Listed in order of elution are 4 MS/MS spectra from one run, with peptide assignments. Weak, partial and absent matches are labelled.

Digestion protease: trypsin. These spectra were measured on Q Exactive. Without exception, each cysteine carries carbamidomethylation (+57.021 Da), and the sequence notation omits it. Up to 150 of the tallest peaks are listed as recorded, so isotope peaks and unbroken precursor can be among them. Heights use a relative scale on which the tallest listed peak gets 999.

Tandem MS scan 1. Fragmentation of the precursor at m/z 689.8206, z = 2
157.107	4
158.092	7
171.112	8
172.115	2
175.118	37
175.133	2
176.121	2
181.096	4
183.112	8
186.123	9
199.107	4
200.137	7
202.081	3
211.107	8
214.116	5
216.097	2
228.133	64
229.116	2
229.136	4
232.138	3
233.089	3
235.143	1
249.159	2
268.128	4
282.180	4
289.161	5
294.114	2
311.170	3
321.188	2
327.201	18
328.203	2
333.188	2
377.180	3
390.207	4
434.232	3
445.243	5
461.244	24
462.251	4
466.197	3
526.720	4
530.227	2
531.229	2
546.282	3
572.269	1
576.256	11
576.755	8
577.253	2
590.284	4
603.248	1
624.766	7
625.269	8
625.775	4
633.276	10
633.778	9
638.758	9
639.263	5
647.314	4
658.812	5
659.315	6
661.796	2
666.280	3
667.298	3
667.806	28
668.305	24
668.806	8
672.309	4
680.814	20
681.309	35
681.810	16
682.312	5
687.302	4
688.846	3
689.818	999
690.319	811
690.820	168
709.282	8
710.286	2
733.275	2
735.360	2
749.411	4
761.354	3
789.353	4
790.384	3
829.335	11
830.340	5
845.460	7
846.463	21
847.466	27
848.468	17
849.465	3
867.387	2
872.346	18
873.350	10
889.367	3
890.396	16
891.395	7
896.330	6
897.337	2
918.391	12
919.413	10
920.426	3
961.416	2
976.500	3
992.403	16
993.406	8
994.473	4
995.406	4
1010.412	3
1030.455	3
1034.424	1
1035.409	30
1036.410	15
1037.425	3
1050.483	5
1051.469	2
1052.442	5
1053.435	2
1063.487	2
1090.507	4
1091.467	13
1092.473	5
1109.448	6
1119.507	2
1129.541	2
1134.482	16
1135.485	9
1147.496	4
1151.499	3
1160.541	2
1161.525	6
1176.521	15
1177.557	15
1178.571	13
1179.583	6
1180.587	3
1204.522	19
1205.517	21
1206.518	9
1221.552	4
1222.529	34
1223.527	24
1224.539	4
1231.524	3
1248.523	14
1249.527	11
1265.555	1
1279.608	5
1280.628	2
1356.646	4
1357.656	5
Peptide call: not identified

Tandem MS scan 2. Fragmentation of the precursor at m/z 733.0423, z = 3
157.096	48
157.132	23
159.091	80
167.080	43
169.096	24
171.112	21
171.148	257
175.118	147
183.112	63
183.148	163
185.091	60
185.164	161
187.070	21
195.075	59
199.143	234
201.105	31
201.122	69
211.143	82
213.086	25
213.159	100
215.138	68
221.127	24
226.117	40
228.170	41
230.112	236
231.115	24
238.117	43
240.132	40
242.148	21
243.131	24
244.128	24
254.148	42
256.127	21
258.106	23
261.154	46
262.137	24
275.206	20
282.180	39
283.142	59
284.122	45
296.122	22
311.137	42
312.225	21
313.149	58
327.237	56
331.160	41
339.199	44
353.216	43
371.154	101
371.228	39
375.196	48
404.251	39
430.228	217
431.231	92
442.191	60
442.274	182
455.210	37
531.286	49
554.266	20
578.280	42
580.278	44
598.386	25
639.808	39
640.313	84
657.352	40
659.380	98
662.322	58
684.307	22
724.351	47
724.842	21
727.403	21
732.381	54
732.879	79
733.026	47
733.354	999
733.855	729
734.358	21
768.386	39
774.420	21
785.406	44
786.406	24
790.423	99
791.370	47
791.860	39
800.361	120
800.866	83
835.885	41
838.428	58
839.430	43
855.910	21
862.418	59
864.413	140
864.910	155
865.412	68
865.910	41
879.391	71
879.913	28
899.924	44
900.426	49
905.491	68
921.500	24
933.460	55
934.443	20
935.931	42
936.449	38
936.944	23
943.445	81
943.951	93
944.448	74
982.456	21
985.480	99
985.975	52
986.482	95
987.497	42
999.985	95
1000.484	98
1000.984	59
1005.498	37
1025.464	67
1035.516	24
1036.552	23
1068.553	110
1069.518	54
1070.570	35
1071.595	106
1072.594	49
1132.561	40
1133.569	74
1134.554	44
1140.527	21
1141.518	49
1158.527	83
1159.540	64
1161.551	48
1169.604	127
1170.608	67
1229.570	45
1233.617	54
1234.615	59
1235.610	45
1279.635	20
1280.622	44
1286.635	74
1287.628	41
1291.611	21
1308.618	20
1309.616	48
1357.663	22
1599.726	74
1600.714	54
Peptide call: no peptide assigned

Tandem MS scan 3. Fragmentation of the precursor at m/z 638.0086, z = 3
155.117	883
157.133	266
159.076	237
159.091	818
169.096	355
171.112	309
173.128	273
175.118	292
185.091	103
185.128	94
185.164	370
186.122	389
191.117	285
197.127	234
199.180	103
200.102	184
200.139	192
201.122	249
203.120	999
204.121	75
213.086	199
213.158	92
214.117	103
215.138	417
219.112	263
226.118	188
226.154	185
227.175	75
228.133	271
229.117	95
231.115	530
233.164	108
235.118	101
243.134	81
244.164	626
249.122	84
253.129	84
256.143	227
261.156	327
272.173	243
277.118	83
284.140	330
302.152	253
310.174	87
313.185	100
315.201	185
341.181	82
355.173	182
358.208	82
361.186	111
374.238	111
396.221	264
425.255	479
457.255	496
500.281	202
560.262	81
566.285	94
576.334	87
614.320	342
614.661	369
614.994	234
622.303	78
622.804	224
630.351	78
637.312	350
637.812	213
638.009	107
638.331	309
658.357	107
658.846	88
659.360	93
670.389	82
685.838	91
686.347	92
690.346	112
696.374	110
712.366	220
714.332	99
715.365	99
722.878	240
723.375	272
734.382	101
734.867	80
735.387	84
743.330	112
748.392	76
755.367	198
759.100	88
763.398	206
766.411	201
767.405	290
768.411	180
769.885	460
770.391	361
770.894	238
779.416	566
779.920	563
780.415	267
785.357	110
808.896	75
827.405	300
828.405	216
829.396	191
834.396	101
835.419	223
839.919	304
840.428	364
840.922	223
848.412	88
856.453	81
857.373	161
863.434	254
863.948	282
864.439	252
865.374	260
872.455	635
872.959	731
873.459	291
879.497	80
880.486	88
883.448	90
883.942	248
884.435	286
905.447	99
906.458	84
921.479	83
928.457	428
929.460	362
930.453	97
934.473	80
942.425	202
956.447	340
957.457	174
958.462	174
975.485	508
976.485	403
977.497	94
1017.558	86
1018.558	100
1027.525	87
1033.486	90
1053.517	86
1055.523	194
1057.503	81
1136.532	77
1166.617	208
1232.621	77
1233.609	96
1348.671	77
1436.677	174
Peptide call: APWIEPLRGPNGLDLNK and a sodium ion in place of a proton (+21.982 Da), position not fixed by the fragments
Est. probability: 0.40
Alternatives: none close
Assignments: 159.091 is immonium W | 169.096 is b(2) | 261.156 is y(2) | 341.181 is y(6)^2+ | 355.173 is b(3) | 374.238 is y(3) | 614.320 is y(16)^3+ | 658.357 is y(12)^2+ | 722.878 is y(13)^2+ | 723.375 is y(13)^2+ isotope | 769.885 is b(14)^2+ | 770.391 is b(14)^2+ isotope | 770.894 is b(14)^2+ 2nd isotope | 779.416 is y(14)^2+ | 779.920 is y(14)^2+ isotope | 780.415 is y(14)^2+ 2nd isotope | 863.948 is y(15)-NH3^2+ | 872.455 is y(15)^2+ | 872.959 is y(15)^2+ isotope | 873.459 is y(15)^2+ 2nd isotope | 883.448 is b(16)^2+

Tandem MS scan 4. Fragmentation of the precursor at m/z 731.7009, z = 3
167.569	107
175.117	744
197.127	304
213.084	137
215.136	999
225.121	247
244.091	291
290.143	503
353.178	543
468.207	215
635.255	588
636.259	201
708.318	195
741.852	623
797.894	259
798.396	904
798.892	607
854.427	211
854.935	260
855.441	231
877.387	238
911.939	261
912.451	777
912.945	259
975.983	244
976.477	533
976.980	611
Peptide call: ELQDIIAILGLDELSEEDR, carrying a sodium ion in place of a proton (+21.982 Da) at an undetermined site
Est. probability: 0.40
Alternatives: none close
Assignments: 175.117 is y(1) | 215.136 is a(2) | 225.121 is b(2)-H2O | 244.091 is int QD | 290.143 is y(2) | 353.178 is b(3)-H2O | 468.207 is b(4)-H2O | 635.255 is y(5) | 636.259 is y(5) isotope | 797.894 is y(14)^2+ | 854.427 is y(15)^2+ | 854.935 is y(15)^2+ isotope | 855.441 is y(15)^2+ 2nd isotope | 877.387 is y(7) | 911.939 is y(16)^2+ | 975.983 is y(17)^2+ | 976.477 is y(17)^2+ isotope | 976.980 is y(17)^2+ 2nd isotope